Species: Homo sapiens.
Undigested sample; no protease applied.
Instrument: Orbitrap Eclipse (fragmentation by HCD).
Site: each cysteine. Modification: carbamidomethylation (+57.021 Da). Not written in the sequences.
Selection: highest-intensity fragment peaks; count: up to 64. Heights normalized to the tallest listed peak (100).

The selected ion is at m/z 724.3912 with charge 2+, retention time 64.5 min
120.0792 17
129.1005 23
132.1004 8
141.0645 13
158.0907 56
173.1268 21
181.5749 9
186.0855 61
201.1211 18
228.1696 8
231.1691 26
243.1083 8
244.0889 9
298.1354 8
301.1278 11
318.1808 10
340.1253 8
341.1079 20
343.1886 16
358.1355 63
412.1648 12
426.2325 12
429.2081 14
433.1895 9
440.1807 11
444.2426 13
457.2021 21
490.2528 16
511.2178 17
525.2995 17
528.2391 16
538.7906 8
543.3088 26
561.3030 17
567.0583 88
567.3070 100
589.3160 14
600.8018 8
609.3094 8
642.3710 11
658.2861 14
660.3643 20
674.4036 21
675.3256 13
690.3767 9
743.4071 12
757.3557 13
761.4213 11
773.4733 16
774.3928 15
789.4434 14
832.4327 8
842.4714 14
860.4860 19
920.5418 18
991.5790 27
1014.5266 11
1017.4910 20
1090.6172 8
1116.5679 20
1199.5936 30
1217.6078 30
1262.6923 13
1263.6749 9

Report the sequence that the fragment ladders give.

With m/z 724.3912 and charge 2+, the precursor has a neutral mass of 1446.768 Da.

y series read C-terminus first; origin at water plus a proton (19.018):
y1 132.1004: +113.0826 = L/I
y2 231.1691: +99.0687 = V
y(n) 674.4036: +443.2345 = a gap of unknown composition
y(n) 773.4733: +99.0697 = V
y(n) 920.5418: +147.0685 = F
y(n) 991.5790: +71.0372 = A
y(n) 1262.6923: +271.1133 = a gap (could be D + R, in either order)
Final y -> MH+: 185.08 = a gap (could be A + N, or G + Q, in either order)

b series, read from the N-terminus, beginning at a proton (1.007):
b2 186.0855: +185.0782 = a gap (could be A + N, or G + Q, in either order)
b3 243.1083: +57.0228 = G
b4 358.1355: +115.0272 = D
b5 457.2021: +99.0666 = V
b6 528.2391: +71.0370 = A
b(n) 1017.4910: +489.2519 = a gap of unknown composition
b(n) 1116.5679: +99.0769 = V
b(n) 1217.6078: +101.0399 = T
Subtract the last b ion from the whole peptide (MH+, less water): 212.16 = a gap (could be L/I + V, in either order)

Between the cleavages of b 1017.4910 and y 674.4036, by the precursor mass: 243.11 = a gap (could be D + K, or G + W, in either order)

Partial sequence: (185.0782 Da)GDVAFV(243.11 Da)VTVL. I and L are not distinguished.

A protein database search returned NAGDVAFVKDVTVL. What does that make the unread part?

185.0782 = NA (calculated 185.080)
243.11 = KD (calculated 243.122)
Its calculated mass is 1446.772 Da, and the precursor gives 1446.768.

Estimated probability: 0.99
Fragment ions:
132.1004  y1
231.1691  y2
674.4036  y6
773.4733  y7
920.5418  y8
991.5790  y9
1262.6923  y12
186.0855  b2
243.1083  b3
358.1355  b4
457.2021  b5
528.2391  b6
1017.4910  b10
1116.5679  b11
1217.6078  b12
609.3094  b12++
340.1253  b4-H2O
341.1079  b4-NH3
440.1807  b5-NH3
511.2178  b6-NH3
658.2861  b7-NH3
757.3557  b8-NH3
1199.5936  b12-H2O
600.8018  b12-NH3++
158.0907  a2
429.2081  a5
173.1268  int(VT-CO)
201.1211  int(VT)
228.1696  int(VK)
318.1808  int(VAF)
444.2426  int(KDVT)
120.0792  immonium F